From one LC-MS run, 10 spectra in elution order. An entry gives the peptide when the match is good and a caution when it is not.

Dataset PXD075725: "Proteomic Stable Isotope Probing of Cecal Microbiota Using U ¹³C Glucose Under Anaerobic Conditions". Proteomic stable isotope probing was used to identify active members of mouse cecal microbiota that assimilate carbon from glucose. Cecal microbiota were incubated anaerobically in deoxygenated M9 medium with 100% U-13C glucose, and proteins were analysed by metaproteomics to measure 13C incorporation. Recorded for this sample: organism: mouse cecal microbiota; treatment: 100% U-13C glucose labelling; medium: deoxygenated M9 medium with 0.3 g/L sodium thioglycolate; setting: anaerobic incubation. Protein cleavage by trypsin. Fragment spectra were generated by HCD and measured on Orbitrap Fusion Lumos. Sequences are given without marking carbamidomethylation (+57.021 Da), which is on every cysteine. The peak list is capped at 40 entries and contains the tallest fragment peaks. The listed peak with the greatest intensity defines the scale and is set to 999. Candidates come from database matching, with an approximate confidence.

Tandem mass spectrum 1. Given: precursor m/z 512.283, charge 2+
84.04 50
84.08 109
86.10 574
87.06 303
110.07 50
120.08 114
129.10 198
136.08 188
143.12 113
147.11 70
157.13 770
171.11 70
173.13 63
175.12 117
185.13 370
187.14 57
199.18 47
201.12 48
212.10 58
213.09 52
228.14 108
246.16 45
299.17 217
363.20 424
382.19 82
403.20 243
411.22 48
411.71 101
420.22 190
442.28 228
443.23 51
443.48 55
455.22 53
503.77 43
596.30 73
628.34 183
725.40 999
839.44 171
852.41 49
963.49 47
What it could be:
1. ALNPDAPVAR	high
Peaks accounted for:
84.04 50 unassigned
84.08 109 unassigned
86.10 574 immonium L/I
87.06 303 immonium N
110.07 50 unassigned
120.08 114 unassigned
129.10 198 unassigned
136.08 188 unassigned
143.12 113 VA-CO internal
147.11 70 unassigned
157.13 770 a2
171.11 70 VA internal
173.13 63 unassigned
175.12 117 y1
185.13 370 b2
187.14 57 unassigned
199.18 47 unassigned
201.12 48 unassigned
212.10 58 NP internal
213.09 52 PD internal
228.14 108 LN internal
246.16 45 y2
299.17 217 b3
363.20 424 y7++
382.19 82 unassigned
403.20 243 unassigned
411.22 48 y8-H2O++
411.71 101 y8-NH3++
420.22 190 y8++
442.28 228 y4
443.23 51 unassigned
443.48 55 unassigned
455.22 53 unassigned
503.77 43 precursor-NH3++
596.30 73 unassigned
628.34 183 y6
725.40 999 y7
839.44 171 y8
852.41 49 unassigned
963.49 47 unassigned

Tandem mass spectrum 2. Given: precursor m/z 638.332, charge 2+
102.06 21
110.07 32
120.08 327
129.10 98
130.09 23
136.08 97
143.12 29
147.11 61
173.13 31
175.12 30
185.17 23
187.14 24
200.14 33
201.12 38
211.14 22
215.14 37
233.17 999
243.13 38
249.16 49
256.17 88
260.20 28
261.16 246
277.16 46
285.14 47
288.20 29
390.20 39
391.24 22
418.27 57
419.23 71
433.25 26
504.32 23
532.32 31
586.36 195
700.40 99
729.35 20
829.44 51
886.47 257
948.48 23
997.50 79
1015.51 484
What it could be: not identified

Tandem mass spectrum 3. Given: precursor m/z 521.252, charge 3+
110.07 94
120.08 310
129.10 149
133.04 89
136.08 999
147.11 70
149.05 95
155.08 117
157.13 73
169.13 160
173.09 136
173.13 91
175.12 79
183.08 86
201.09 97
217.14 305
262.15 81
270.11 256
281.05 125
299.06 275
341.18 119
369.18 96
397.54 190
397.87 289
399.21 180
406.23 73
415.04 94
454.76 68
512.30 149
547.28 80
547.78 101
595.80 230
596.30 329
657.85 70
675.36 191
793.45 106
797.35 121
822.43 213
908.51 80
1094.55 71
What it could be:
1. CSFVCPHAAIRPF	medium
Peaks accounted for:
110.07 94 immonium H
120.08 310 immonium F
129.10 149 unassigned
133.04 89 a1
136.08 999 unassigned
147.11 70 unassigned
149.05 95 unassigned
155.08 117 unassigned
157.13 73 unassigned
169.13 160 unassigned
173.09 136 unassigned
173.13 91 unassigned
175.12 79 unassigned
183.08 86 unassigned
201.09 97 unassigned
217.14 305 unassigned
262.15 81 unassigned
270.11 256 unassigned
281.05 125 unassigned
299.06 275 unassigned
341.18 119 unassigned
369.18 96 unassigned
397.54 190 unassigned
397.87 289 unassigned
399.21 180 unassigned
406.23 73 y7++
415.04 94 unassigned
454.76 68 y8++
512.30 149 unassigned
547.28 80 unassigned
547.78 101 unassigned
595.80 230 unassigned
596.30 329 unassigned
657.85 70 y11++
675.36 191 unassigned
793.45 106 unassigned
797.35 121 unassigned
822.43 213 unassigned
908.51 80 y8
1094.55 71 unassigned

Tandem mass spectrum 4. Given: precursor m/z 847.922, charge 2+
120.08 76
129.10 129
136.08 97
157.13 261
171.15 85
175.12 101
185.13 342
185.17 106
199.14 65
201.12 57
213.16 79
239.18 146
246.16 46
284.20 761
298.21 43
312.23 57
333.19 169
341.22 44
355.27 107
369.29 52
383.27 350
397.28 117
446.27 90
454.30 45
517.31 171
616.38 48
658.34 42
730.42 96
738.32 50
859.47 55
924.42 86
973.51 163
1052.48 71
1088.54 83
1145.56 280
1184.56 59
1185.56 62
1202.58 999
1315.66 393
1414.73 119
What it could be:
1. ISITDLQSVTCNTSR	fairly high
Peaks accounted for:
120.08 76 unassigned
129.10 129 unassigned
136.08 97 unassigned
157.13 261 unassigned
171.15 85 unassigned
175.12 101 y1
185.13 342 unassigned
185.17 106 unassigned
199.14 65 unassigned
201.12 57 b2
213.16 79 unassigned
239.18 146 unassigned
246.16 46 unassigned
284.20 761 unassigned
298.21 43 unassigned
312.23 57 unassigned
333.19 169 unassigned
341.22 44 unassigned
355.27 107 unassigned
369.29 52 unassigned
383.27 350 unassigned
397.28 117 unassigned
446.27 90 unassigned
454.30 45 unassigned
517.31 171 unassigned
616.38 48 unassigned
658.34 42 unassigned
730.42 96 unassigned
738.32 50 y6
859.47 55 unassigned
924.42 86 y8
973.51 163 unassigned
1052.48 71 y9
1088.54 83 unassigned
1145.56 280 unassigned
1184.56 59 unassigned
1185.56 62 unassigned
1202.58 999 unassigned
1315.66 393 unassigned
1414.73 119 unassigned

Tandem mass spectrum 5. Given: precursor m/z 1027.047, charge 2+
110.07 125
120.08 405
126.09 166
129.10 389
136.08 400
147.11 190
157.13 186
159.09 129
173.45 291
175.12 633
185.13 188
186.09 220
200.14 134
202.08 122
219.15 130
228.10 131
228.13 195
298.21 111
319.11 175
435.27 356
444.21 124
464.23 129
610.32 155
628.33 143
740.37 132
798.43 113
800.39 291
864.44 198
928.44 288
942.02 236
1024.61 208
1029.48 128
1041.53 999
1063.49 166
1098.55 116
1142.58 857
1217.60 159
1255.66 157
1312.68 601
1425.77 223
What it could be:
1. AIINSELGITPENNGE(me)VIR	very low
2. AIINSELGITPE(me)NNGEVIR	very low
Peaks accounted for (best match):
110.07 125 unassigned
120.08 405 unassigned
126.09 166 unassigned
129.10 389 unassigned
136.08 400 unassigned
147.11 190 unassigned
157.13 186 a2
159.09 129 unassigned
173.45 291 unassigned
175.12 633 y1
185.13 188 b2
186.09 220 unassigned
200.14 134 IN-CO internal
202.08 122 NS internal
219.15 130 unassigned
228.10 131 unassigned
228.13 195 IN internal
298.21 111 b3
319.11 175 unassigned
435.27 356 unassigned
444.21 124 INSE internal
464.23 129 unassigned
610.32 155 b6-H2O
628.33 143 b6
740.37 132 unassigned
798.43 113 b8
800.39 291 unassigned
864.44 198 unassigned
928.44 288 unassigned
942.02 236 unassigned
1024.61 208 unassigned
1029.48 128 unassigned
1041.53 999 y9
1063.49 166 unassigned
1098.55 116 unassigned
1142.58 857 y10
1217.60 159 unassigned
1255.66 157 y11
1312.68 601 y12
1425.77 223 y13

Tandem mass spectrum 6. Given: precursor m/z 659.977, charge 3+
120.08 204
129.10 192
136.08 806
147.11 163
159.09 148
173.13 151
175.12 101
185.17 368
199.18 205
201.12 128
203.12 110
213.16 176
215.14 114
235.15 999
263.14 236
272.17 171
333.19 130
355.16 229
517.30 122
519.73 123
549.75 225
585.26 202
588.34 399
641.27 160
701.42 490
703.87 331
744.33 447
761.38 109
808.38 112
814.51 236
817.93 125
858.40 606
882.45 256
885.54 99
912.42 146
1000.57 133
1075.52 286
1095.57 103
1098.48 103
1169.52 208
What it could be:
1. YVTN(deam)GVHMPTWAASEWK	medium
Peaks accounted for:
120.08 204 unassigned
129.10 192 y1-H2O
136.08 806 immonium Y
147.11 163 y1
159.09 148 immonium W
173.13 151 unassigned
175.12 101 unassigned
185.17 368 unassigned
199.18 205 unassigned
201.12 128 unassigned
203.12 110 unassigned
213.16 176 unassigned
215.14 114 unassigned
235.15 999 a2
263.14 236 b2
272.17 171 unassigned
333.19 130 y2
355.16 229 unassigned
517.30 122 unassigned
519.73 123 unassigned
549.75 225 unassigned
585.26 202 unassigned
588.34 399 unassigned
641.27 160 unassigned
701.42 490 unassigned
703.87 331 unassigned
744.33 447 unassigned
761.38 109 unassigned
808.38 112 unassigned
814.51 236 unassigned
817.93 125 unassigned
858.40 606 y15++
882.45 256 unassigned
885.54 99 unassigned
912.42 146 unassigned
1000.57 133 unassigned
1075.52 286 y9
1095.57 103 unassigned
1098.48 103 unassigned
1169.52 208 unassigned

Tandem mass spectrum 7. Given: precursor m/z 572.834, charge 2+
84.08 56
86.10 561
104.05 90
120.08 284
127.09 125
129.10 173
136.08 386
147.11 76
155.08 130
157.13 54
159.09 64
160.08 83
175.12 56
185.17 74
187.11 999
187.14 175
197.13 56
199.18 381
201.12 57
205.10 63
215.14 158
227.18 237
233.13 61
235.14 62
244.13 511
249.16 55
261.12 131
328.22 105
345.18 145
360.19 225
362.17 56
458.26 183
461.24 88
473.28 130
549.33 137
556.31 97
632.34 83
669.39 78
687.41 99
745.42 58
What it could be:
1. IITPYVLTGPA	high
Peaks accounted for:
84.08 56 unassigned
86.10 561 immonium L/I
104.05 90 unassigned
120.08 284 unassigned
127.09 125 GP-CO internal
129.10 173 unassigned
136.08 386 immonium Y
147.11 76 unassigned
155.08 130 GP internal
157.13 54 unassigned
159.09 64 unassigned
160.08 83 unassigned
175.12 56 unassigned
185.17 74 unassigned
187.11 999 y2
187.14 175 IT-CO internal
197.13 56 IT-H2O internal
199.18 381 a2
201.12 57 unassigned
205.10 63 unassigned
215.14 158 IT internal
227.18 237 b2
233.13 61 PY-CO internal
235.14 62 unassigned
244.13 511 y3
249.16 55 unassigned
261.12 131 PY internal
328.22 105 b3
345.18 145 y4
360.19 225 PYV internal
362.17 56 TPY internal
458.26 183 y5
461.24 88 TPYV internal
473.28 130 PYVL internal
549.33 137 unassigned
556.31 97 unassigned
632.34 83 unassigned
669.39 78 unassigned
687.41 99 b6
745.42 58 unassigned

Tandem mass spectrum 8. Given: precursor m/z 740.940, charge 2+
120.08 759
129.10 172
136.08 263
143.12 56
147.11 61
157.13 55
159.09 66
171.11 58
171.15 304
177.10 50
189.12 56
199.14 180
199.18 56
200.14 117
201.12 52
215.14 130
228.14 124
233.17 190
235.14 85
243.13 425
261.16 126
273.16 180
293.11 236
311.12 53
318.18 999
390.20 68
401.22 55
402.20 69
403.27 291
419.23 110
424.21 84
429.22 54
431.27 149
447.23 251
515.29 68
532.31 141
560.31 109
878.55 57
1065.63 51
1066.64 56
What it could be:
1. VVTDPIKLQALNLG	medium
Peaks accounted for:
120.08 759 unassigned
129.10 172 unassigned
136.08 263 unassigned
143.12 56 unassigned
147.11 61 unassigned
157.13 55 unassigned
159.09 66 unassigned
171.11 58 y2-H2O
171.15 304 a2
177.10 50 unassigned
189.12 56 y2
199.14 180 b2
199.18 56 unassigned
200.14 117 unassigned
201.12 52 unassigned
215.14 130 unassigned
228.14 124 unassigned
233.17 190 unassigned
235.14 85 unassigned
243.13 425 unassigned
261.16 126 unassigned
273.16 180 unassigned
293.11 236 unassigned
311.12 53 unassigned
318.18 999 unassigned
390.20 68 unassigned
401.22 55 unassigned
402.20 69 unassigned
403.27 291 unassigned
419.23 110 unassigned
424.21 84 unassigned
429.22 54 unassigned
431.27 149 unassigned
447.23 251 unassigned
515.29 68 unassigned
532.31 141 unassigned
560.31 109 unassigned
878.55 57 unassigned
1065.63 51 b10
1066.64 56 y10

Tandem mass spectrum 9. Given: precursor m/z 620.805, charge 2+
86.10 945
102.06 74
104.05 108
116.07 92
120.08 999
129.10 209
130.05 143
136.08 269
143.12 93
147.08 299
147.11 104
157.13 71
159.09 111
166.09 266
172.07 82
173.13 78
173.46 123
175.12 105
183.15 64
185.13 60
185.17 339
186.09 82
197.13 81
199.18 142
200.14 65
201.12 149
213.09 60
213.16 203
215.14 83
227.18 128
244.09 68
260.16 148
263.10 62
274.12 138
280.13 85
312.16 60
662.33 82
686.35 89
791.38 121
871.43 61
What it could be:
1. VLFGMNELGNF	high
Peaks accounted for:
86.10 945 immonium L/I
102.06 74 immonium E
104.05 108 immonium M
116.07 92 unassigned
120.08 999 immonium F
129.10 209 unassigned
130.05 143 unassigned
136.08 269 unassigned
143.12 93 unassigned
147.08 299 unassigned
147.11 104 unassigned
157.13 71 unassigned
159.09 111 unassigned
166.09 266 y1
172.07 82 GN internal
173.13 78 unassigned
173.46 123 unassigned
175.12 105 unassigned
183.15 64 unassigned
185.13 60 unassigned
185.17 339 a2
186.09 82 unassigned
197.13 81 unassigned
199.18 142 unassigned
200.14 65 unassigned
201.12 149 unassigned
213.09 60 unassigned
213.16 203 b2
215.14 83 unassigned
227.18 128 unassigned
244.09 68 NE internal
260.16 148 unassigned
263.10 62 y2-NH3
274.12 138 unassigned
280.13 85 y2
312.16 60 unassigned
662.33 82 b6
686.35 89 unassigned
791.38 121 b7
871.43 61 unassigned

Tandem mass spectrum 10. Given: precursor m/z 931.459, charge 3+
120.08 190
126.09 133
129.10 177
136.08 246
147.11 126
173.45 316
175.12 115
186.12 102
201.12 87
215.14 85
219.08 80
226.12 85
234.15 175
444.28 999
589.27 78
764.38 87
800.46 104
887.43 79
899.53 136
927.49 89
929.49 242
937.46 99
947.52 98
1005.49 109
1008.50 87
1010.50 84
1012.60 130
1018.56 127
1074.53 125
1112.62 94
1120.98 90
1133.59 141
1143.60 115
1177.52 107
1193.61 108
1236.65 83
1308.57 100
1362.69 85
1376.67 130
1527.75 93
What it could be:
1. EIAELKMPDLN(deam)AASVEAAMSMIAGTAR picked at isotope +1	low
2. DVLQAAAAQHQDQNQEANGEVRSRR picked at isotope +1	very low
Peaks accounted for (best match):
120.08 190 unassigned
126.09 133 unassigned
129.10 177 unassigned
136.08 246 unassigned
147.11 126 unassigned
173.45 316 unassigned
175.12 115 y1
186.12 102 unassigned
201.12 87 unassigned
215.14 85 a2
219.08 80 unassigned
226.12 85 unassigned
234.15 175 unassigned
444.28 999 unassigned
589.27 78 unassigned
764.38 87 unassigned
800.46 104 unassigned
887.43 79 unassigned
899.53 136 unassigned
927.49 89 unassigned
929.49 242 unassigned
937.46 99 y9
947.52 98 unassigned
1005.49 109 unassigned
1008.50 87 y10
1010.50 84 b9-NH3
1012.60 130 unassigned
1018.56 127 unassigned
1074.53 125 unassigned
1112.62 94 unassigned
1120.98 90 unassigned
1133.59 141 unassigned
1143.60 115 unassigned
1177.52 107 unassigned
1193.61 108 unassigned
1236.65 83 unassigned
1308.57 100 unassigned
1362.69 85 unassigned
1376.67 130 y14-H2O
1527.75 93 unassigned